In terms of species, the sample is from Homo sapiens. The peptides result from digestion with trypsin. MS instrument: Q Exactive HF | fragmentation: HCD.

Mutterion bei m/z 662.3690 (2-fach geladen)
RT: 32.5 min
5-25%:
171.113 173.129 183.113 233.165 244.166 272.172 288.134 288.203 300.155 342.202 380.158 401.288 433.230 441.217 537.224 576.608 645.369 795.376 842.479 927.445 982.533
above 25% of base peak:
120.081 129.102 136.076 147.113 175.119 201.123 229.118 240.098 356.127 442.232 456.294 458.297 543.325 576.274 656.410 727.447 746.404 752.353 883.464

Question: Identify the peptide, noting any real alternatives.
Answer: EVIVHTEDIIR
Certainty: 0.99

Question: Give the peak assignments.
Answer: y1 175.119 | a2 201.123 | b2 229.118 | y2 288.203 | b3 342.202 | y3 401.288 | y7-H2O²⁺ 433.230 | y7²⁺ 442.232 | y6 746.404 | y7 883.464 | y8 982.533

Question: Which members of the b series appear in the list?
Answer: b2 and b3.

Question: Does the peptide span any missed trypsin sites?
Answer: Zero missed sites.